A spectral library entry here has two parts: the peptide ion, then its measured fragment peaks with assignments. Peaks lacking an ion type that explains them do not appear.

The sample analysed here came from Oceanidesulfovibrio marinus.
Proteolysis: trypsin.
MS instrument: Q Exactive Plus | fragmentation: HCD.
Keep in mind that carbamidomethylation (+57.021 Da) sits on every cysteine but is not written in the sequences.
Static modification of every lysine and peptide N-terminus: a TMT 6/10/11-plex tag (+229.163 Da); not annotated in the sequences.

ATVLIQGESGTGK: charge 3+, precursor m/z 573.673
(101.071 145) <immonium Q>;
(102.055 85) <immonium E>;
(141.066 34) <int(GT-H2O)>;
(158.092 31) <int(QG-CO)>;
(159.076 54) <int(GT)>;
(169.060 39) <int(GE-H2O)>;
(186.087 99) <int(QG)>;
(187.071 98) <int(GE)>;
(230.170 353) <cleaved tag>;
(242.150 103) <int(IQ)>;
(258.670 47) <y3-H2O^2>;
(287.181 108) <y4-H2O^2>;
(297.119 41) <int(QGE-H2O)>;
(301.207 66) <b1>;
(315.129 75) <int(QGE)>;
(330.697 127) <y5-H2O^2>;
(376.275 258) <y1>;
(402.255 61) <b2>;
(433.297 424) <y2>;
(473.327 66) <a3>;
(487.758 38) <y8-H2O^2>;
(501.323 381) <b3>;
(534.344 172) <y3>;
(586.414 33) <a4>;
(591.365 279) <y4>;
(614.407 1000) <b4>;
(660.389 115) <y5-H2O>;
(678.398 269) <y5>;
(727.491 418) <b5>;
(846.450 103) <y7-H2O>;
(855.550 104) <b6>;
(864.461 142) <y7>;
(912.569 39) <b7>
Chance of being right: 99%

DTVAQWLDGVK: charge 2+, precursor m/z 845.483
(159.092 102) <immonium W>;
(230.170 562) <cleaved tag>;
(345.197 227) <b1>;
(376.275 710) <y1>;
(418.249 40) <a2>;
(446.244 209) <b2>;
(475.344 65) <y2>;
(517.318 75) <a3>;
(527.303 31) <b3-H2O>;
(532.365 1000) <y3>;
(545.313 288) <b3>;
(588.352 33) <a4>;
(616.350 267) <b4>;
(647.392 224) <y4>;
(716.415 52) <a5>;
(744.409 299) <b5>;
(760.477 176) <y5>;
(836.478 141) <prec-H2O^2>;
(836.976 178) <prec-NH3^2>;
(902.492 37) <a6>;
(930.489 146) <b6>;
(946.556 138) <y6>;
(1043.571 90) <b7>;
(1057.592 35) <y7-NH3>;
(1074.612 79) <y7>;
(1145.654 146) <y8>;
(1158.599 357) <b8>;
(1215.620 34) <b9>;
(1244.722 38) <y9>;
(1314.696 78) <b10>;
(1345.765 48) <y10>
Chance of being right: 99%